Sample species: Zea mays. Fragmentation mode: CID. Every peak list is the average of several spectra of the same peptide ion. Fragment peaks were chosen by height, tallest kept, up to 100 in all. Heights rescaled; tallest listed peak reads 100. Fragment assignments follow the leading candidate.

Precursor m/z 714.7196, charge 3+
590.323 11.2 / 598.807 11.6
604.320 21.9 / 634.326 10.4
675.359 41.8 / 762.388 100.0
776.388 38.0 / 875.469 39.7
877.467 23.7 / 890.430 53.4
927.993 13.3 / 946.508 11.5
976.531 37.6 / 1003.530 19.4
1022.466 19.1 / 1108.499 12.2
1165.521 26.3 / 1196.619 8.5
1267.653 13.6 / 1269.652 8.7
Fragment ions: [(604.320, "y5"), (675.359, "y6"), (762.388, "y7"), (875.469, "y8"), (946.508, "y9"), (1003.530, "y10"), (927.993, "y17^2+"), (877.467, "b8"), (976.531, "b9"), (1196.619, "b11"), (598.807, "b11^2+"), (1267.653, "b12"), (634.326, "b12^2+"), (590.323, "internal PIHEL")]
Peptide: TSVPIHELVYGALSATDLQK
Conf.: probable
Modified residues: none | Chemical formula: C96H156N24O31 | Intensity explained: 70% | Cleavages seen: 9 of 19